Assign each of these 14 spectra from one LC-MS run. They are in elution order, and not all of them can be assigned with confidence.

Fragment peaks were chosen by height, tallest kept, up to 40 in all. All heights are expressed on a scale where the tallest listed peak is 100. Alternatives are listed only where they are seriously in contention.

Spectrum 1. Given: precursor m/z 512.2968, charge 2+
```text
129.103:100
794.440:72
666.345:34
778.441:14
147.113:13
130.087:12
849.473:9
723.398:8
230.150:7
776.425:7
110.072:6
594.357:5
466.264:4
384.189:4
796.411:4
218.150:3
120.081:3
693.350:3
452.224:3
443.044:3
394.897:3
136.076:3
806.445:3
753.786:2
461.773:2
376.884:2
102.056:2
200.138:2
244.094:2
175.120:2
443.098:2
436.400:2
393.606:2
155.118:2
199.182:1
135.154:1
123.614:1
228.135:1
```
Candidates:
* TKAEAVALAK plus a sodium ion in place of a proton (+21.982 Da), site not determined [fairly high]
Precursor neutral mass: 1022.579 Da
Annotation:
- 129.103: y1-H2O+
- 130.087: y1-NH3+
- 147.113: y1+
- 200.138: y2-H2O+
- 218.150: y2+
- 230.150: b2+
- 461.773: y9++
- 693.350: b7+
- 723.398: y7+
- 776.425: y8-H2O+
- 778.441: a8+
- 794.440: y8+
- 806.445: b8+

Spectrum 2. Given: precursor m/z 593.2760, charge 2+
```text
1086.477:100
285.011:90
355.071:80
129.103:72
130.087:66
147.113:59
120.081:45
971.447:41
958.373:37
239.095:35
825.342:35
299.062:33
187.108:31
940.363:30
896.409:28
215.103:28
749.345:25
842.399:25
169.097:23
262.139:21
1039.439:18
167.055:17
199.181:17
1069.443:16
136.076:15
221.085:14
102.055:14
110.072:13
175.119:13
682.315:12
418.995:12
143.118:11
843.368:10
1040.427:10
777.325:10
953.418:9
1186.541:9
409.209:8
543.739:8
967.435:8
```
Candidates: unknown
Precursor neutral mass: 1184.537 Da

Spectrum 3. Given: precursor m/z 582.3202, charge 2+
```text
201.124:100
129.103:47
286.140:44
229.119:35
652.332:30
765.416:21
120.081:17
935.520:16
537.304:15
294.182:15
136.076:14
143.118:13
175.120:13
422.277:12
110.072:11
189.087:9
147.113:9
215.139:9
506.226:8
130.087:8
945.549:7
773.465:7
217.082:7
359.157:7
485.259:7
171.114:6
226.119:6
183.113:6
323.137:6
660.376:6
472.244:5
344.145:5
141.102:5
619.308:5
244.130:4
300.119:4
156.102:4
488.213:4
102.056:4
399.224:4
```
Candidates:
* DLGLLN(deam)DKFK [high]
Intensity explained: 76%
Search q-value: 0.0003
Source protein: Putative peptidase (ygeY, A0A0B7GUD4)
Position in protein: 130-139
Precursor neutral mass: 1162.626 Da
Order not shown by the fragments: D1-L2
Annotation:
- 120.081: imm F
- 129.103: y1-H2O+
- 130.087: y1-NH3+
- 143.118: internal LG-CO
- 147.113: y1+
- 171.114: internal LG
- 201.124: a2+
- 229.119: b2+
- 244.130: internal DK
- 286.140: b3+
- 294.182: y2+
- 344.145: internal LN(deam)D
- 359.157: internal N(deam)DK
- 399.224: b4+
- 422.277: y3+
- 472.244: internal LN(deam)DK
- 506.226: internal N(deam)DKF
- 537.304: y4+
- 652.332: y5+
- 765.416: y6+
- 935.520: y8+

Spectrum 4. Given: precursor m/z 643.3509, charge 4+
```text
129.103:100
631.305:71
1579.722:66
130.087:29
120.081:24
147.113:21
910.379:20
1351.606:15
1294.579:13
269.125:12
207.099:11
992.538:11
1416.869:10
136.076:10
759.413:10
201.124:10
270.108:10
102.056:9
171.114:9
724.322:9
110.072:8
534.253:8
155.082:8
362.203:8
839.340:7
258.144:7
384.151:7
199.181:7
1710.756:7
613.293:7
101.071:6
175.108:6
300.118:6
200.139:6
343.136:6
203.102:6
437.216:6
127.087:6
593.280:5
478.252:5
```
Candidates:
* TPGNIIAIRPLKDGVIADMDTTEK picked at isotope +2 [fairly high]
Intensity explained: 41%
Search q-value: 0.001
Source protein: Cell shape-determining protein MreB (mreB, A0A0B7GWY9)
Position in protein: 60-83
Precursor neutral mass: 2569.374 Da (M+2 peak)
Order not shown by the fragments: T1-K12, D13-I16, T21-E23
Annotation:
- 102.056: imm E
- 129.103: y1-H2O+
- 130.087: y1-NH3+
- 147.113: y1+
- 171.114: a2+
- 258.144: y2-H2O+
- 269.125: internal PGN
- 478.252: y4+
- 593.280: y5+
- 724.322: y6+
- 839.340: y7+
- 910.379: y8+
- 1294.579: y12+

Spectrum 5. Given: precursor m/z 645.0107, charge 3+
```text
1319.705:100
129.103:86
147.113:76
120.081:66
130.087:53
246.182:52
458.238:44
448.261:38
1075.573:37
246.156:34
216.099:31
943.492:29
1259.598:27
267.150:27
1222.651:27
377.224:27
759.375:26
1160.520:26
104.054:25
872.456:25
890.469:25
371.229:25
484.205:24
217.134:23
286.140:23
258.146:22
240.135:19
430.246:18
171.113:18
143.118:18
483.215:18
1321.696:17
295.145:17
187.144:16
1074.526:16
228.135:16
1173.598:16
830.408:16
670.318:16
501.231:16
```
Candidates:
* IN(deam)GLNTPFGKDDVIAMVK [medium]
* INGLN(deam)TPFGKDDVIAMVK [very low]
The peaks do not settle the modification site.
Precursor neutral mass: 1932.010 Da
Annotation (first sequence):
- 104.054: imm M
- 120.081: imm F
- 129.103: y1-H2O+
- 130.087: y1-NH3+
- 143.118: internal GL-CO
- 147.113: y1+
- 171.113: internal GL
- 216.099: internal NT
- 228.135: internal LN
- 246.182: y2+
- 258.146: a3+
- 286.140: b3+
- 377.224: y3+
- 430.246: internal PFGK
- 448.261: y4+
- 872.456: y8-H2O+
- 890.469: y8+
- 1222.651: y11+
- 1319.705: y12+

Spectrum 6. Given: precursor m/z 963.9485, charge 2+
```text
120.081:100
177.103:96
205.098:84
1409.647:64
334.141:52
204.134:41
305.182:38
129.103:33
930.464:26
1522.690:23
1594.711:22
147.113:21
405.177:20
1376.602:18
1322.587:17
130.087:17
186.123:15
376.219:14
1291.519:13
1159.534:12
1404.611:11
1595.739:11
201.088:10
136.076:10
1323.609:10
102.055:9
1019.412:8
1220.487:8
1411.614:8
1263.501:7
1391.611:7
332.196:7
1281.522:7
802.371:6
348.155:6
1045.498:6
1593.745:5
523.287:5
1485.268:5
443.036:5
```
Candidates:
* GFEALSYNDSNALFATGK and a sodium ion in place of a proton (+21.982 Da), position not fixed by the fragments [fairly high]
Source protein: Probable sugar-binding periplasmic protein (FUT82_15225, A0A0B7GUY2)
Position in protein: 244-261
Precursor neutral mass: 1925.882 Da
Annotation:
- 102.055: imm E
- 120.081: imm F
- 129.103: y1-H2O+
- 130.087: y1-NH3+
- 136.076: imm Y
- 147.113: y1+
- 177.103: a2+
- 186.123: y2-H2O+
- 201.088: internal EA
- 204.134: y2+
- 205.098: b2+
- 305.182: y3+
- 332.196: internal ALF
- 334.141: b3+
- 348.155: internal FEA
- 376.219: y4+
- 405.177: b4+
- 523.287: y5+
- 1019.412: b9+
- 1045.498: y10+
- 1159.534: y11+
- 1220.487: b11+
- 1291.519: b12+
- 1322.587: y12+
- 1376.602: a13+
- 1391.611: y13-H2O+
- 1404.611: b13+
- 1409.647: y13+
- 1593.745: y15+

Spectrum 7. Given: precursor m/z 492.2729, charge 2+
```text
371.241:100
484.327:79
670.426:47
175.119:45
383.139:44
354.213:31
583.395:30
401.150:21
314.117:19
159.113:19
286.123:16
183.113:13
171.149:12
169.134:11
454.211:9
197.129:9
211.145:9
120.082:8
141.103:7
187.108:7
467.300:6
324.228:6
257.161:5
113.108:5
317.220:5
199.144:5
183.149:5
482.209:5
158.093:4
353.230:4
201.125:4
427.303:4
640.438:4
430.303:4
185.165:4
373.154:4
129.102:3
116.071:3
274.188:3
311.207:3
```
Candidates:
* C(pyrocam)GLSVIPVR [medium]
Precursor neutral mass: 982.531 Da
Annotation:
- 158.093: y1-NH3+
- 159.113: internal SV-CO
- 169.134: internal PV-CO
- 175.119: y1+
- 183.113: internal LS-H2O
- 183.149: internal IP-CO
- 187.108: internal SV
- 197.129: internal PV
- 201.125: internal LS
- 211.145: internal IP
- 257.161: y2-NH3+
- 274.188: y2+
- 286.123: a3+
- 314.117: b3+
- 353.230: y3-H2O+
- 354.213: y3-NH3+
- 371.241: y3+
- 373.154: a4+
- 383.139: b4-H2O+
- 401.150: b4+
- 467.300: y4-NH3+
- 482.209: b5-H2O+
- 484.327: y4+
- 583.395: y5+
- 670.426: y6+

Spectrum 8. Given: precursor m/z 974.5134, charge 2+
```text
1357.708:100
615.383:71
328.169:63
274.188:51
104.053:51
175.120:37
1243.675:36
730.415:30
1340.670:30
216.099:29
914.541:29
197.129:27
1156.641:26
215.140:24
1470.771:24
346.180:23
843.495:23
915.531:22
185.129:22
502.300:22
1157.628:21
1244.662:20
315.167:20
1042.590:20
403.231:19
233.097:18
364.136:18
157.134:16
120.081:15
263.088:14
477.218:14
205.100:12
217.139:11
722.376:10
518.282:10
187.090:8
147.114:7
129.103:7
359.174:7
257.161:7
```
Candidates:
* LTMMLNSNQALDIVEVR picked at isotope +1 [high]
Intensity explained: 82%
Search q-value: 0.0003
Source protein: Sugar ABC transporter substrate-binding protein (FUT82_05780, A0AAE6M7A2)
Position in protein: 79-95
Precursor neutral mass: 1947.012 Da (M+1 peak)
Order not shown by the fragments: L1-T2
Annotation:
- 104.053: imm M
- 157.134: internal AL-CO
- 175.120: y1+
- 185.129: internal AL
- 197.129: b2-H2O+
- 205.100: internal TM-CO
- 215.140: b2+
- 233.097: internal TM
- 257.161: y2-NH3+
- 263.088: internal MM
- 274.188: y2+
- 315.167: internal LNS
- 328.169: b3-H2O+
- 346.180: b3+
- 359.174: internal MLN
- 364.136: internal TMM
- 403.231: y3+
- 477.218: b4+
- 502.300: y4+
- 615.383: y5+
- 730.415: y6+
- 843.495: y7+
- 914.541: y8+
- 1042.590: y9+
- 1156.641: y10+
- 1243.675: y11+
- 1340.670: y12-NH3+
- 1357.708: y12+

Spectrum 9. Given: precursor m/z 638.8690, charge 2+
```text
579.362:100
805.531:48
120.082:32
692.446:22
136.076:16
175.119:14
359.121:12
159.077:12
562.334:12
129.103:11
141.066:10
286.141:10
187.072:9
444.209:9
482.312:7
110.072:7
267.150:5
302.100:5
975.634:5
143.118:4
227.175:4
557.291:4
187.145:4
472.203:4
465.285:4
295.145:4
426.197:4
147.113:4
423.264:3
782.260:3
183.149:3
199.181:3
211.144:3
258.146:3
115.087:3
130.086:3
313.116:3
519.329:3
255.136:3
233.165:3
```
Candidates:
* N(deam)ADGILIPPPLR [high]
Intensity explained: 68%
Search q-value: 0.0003
Source protein: Class II fructose-1,6-bisphosphate aldolase (fba, A0A0B7GVL6)
Position in protein: 204-215
Precursor neutral mass: 1275.723 Da
Order not shown by the fragments: N1-A2, P9-L11
Annotation:
- 159.077: a2+
- 175.119: y1+
- 183.149: internal IP-CO
- 187.072: b2+
- 199.181: internal IL-CO
- 211.144: internal IP
- 227.175: internal IL
- 286.141: internal DGI
- 302.100: b3+
- 359.121: b4+
- 444.209: a5+
- 465.285: y4-NH3+
- 472.203: b5+
- 482.312: y4+
- 562.334: y5-NH3+
- 579.362: y5+
- 692.446: y6+
- 805.531: y7+
- 975.634: y9+

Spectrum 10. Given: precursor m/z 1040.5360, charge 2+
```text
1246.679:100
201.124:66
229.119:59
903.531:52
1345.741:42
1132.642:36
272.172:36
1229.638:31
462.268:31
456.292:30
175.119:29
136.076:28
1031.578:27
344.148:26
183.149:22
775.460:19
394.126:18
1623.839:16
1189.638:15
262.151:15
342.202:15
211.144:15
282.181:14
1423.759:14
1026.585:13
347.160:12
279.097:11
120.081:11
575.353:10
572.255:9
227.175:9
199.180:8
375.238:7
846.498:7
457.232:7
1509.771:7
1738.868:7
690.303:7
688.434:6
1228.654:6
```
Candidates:
* DMPIAESFYTENLLPAIR [medium]
Precursor neutral mass: 2079.057 Da
Annotation:
- 120.081: imm F
- 136.076: imm Y
- 175.119: y1+
- 456.292: y4+
- 1026.585: y9+
- 1423.759: y12+
- 1623.839: y14+

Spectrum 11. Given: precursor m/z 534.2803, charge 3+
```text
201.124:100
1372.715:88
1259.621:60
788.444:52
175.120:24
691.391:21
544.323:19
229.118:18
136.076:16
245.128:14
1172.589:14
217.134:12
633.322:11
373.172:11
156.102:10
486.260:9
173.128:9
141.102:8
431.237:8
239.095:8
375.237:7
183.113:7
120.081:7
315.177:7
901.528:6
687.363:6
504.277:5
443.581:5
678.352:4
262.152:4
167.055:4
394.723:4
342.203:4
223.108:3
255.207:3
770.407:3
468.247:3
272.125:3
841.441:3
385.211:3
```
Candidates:
* DILSYAIAVEELSR + a sodium ion in place of a proton (+21.982 Da) (site open) [fairly high]
Source protein: Cyclohex-1-ene-1-carbonyl-CoA dehydrogenase (FUT82_13575, A0A0B7GZ80)
Position in protein: 65-78
Precursor neutral mass: 1599.819 Da
Annotation:
- 136.076: imm Y
- 175.120: y1+
- 201.124: a2+
- 229.118: b2+
- 245.128: y2-NH3+
- 262.152: y2+
- 342.203: b3+
- 375.237: y3+
- 486.260: y4-H2O+
- 504.277: y4+
- 678.352: y12-NH3++
- 1172.589: y10+
- 1259.621: y11+
- 1372.715: y12+

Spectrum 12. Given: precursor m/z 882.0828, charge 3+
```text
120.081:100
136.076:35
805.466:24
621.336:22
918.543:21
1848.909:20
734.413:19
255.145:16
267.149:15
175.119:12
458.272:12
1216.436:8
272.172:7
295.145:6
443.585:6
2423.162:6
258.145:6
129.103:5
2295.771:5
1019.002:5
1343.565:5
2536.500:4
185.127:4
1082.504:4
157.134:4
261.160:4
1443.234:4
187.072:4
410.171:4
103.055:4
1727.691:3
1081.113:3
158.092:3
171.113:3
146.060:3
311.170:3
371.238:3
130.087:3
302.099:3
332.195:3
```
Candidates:
* FFDAEGEPEGDFYTVLALYSVPR with a sodium ion in place of a proton (+21.982 Da); the site is not settled [fairly high]
Source protein: Lipoprotein (FUT82_13800, A0A0B7GT51)
Position in protein: 146-168
Precursor neutral mass: 2643.227 Da
Annotation:
- 120.081: imm F
- 136.076: imm Y
- 157.134: internal LA-CO
- 158.092: y1-NH3+
- 175.119: y1+
- 185.127: internal LA
- 187.072: internal DA
- 255.145: y2-NH3+
- 267.149: a2+
- 272.172: y2+
- 295.145: b2+
- 311.170: y5++
- 371.238: y3+
- 410.171: b3+
- 458.272: y4+
- 621.336: y5+
- 734.413: y6+
- 805.466: y7+
- 918.543: y8+
- 1082.504: y19++
- 1216.436: b11+
- 1848.909: y16+

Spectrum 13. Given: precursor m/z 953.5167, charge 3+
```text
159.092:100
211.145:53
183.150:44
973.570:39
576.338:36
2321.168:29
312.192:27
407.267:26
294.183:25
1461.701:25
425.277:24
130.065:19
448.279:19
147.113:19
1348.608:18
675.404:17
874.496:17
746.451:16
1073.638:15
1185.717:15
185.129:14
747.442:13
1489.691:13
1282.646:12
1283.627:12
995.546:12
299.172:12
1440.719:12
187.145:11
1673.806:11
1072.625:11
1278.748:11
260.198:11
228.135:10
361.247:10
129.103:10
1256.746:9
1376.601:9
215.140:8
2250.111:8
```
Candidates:
* IPLTIADANAEDGWIALVVQAVGASTIK + a sodium ion in place of a proton (+21.982 Da) (site open) [fairly high]
Source protein: Sulfide dehydrogenase subunit beta (sudB, A0A0B7GTU7)
Position in protein: 46-73
Precursor neutral mass: 2857.528 Da
Annotation:
- 129.103: y1-H2O+
- 147.113: y1+
- 159.092: imm W
- 183.150: a2+
- 185.129: internal IA
- 187.145: internal LT-CO
- 211.145: b2+
- 215.140: internal LT
- 228.135: internal VQ
- 260.198: y2+
- 294.183: internal PLT-H2O
- 299.172: internal VQA
- 312.192: internal PLT
- 361.247: y3+
- 407.267: b4-H2O+
- 425.277: b4+
- 448.279: y4+
- 576.338: y6+
- 675.404: y7+
- 746.451: y8+
- 874.496: y9+
- 973.570: y10+
- 1072.625: y11+
- 1185.717: y12+
- 1256.746: y13+
- 1461.701: a14+
- 1489.691: b14+
- 1673.806: b16+
- 2250.111: y22+
- 2321.168: y23+

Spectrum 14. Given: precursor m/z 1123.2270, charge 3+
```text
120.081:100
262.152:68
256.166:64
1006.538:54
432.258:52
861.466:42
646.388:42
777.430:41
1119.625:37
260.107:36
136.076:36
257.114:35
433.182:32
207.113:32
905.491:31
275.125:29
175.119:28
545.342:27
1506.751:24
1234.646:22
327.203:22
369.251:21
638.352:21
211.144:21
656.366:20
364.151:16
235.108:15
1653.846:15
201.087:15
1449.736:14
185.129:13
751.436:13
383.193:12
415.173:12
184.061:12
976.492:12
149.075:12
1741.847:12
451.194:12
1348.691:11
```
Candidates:
* AAILADTIAEYAEFFSFGTNDLTQMTLGISR picked at isotope +1 [high]
Intensity explained: 75%
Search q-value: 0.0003
Source protein: Pyruvate, phosphate dikinase (ppdK, A0A0B7GVS2)
Position in protein: 766-796
Precursor neutral mass: 3366.659 Da (M+1 peak)
Order not shown by the fragments: A1-I3, A5-T7, I8-F17, G28-I29
Annotation:
- 120.081: imm F
- 136.076: imm Y
- 175.119: y1+
- 185.129: internal AI
- 201.087: internal AE
- 207.113: internal YA-CO
- 235.108: internal YA
- 256.166: b3+
- 260.107: internal QM
- 262.152: y2+
- 364.151: internal AEY
- 369.251: b4+
- 432.258: y4+
- 545.342: y5+
- 638.352: b7-H2O+
- 646.388: y6+
- 656.366: b7+
- 751.436: b8-H2O+
- 777.430: y7+
- 905.491: y8+
- 1006.538: y9+
- 1119.625: y10+
- 1234.646: y11+
- 1348.691: y12+
- 1449.736: y13+
- 1506.751: y14+

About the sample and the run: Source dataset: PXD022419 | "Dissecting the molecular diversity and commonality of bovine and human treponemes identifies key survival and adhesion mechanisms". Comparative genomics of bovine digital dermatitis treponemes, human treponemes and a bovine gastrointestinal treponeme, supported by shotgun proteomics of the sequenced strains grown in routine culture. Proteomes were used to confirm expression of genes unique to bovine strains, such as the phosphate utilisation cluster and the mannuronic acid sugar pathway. Experimental condition: material: cell pellet. The protease used was trypsin. The instrument was Q Exactive.